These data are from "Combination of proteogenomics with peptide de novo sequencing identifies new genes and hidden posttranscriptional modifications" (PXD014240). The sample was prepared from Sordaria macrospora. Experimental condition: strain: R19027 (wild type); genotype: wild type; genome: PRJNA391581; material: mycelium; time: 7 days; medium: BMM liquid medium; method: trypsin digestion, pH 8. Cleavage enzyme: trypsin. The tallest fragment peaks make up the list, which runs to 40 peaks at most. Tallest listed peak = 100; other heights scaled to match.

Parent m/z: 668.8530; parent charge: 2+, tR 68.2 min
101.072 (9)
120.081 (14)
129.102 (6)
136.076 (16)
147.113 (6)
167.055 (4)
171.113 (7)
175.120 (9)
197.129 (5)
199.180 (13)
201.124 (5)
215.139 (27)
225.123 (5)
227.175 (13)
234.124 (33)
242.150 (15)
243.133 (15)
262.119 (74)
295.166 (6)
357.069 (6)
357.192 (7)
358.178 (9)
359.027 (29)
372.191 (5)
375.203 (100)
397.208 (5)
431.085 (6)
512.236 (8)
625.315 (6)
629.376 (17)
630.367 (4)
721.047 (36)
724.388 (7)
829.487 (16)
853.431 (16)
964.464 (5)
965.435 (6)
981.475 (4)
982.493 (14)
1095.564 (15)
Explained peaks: 101.072 imm(Q); 129.102 y1-18; 136.076 imm(Y); 147.113 y1; 215.139 a2; 225.123 b2-18; 243.133 b2; 397.208 y3; 512.236 y4; 625.315 y5; 724.388 y6; 853.431 y7; 964.464 y8-17; 981.475 y8
Putative peptide: ELLQEVIDSYK
Match confidence: confident
Mods: none; Backbone bonds with an ion: 8 of 10; Source protein: NAD-dependent epimerase/dehydratase domain-containing protein (SMACR_05176, A0A8S8ZSL4); Neutral mass: 1335.691 Da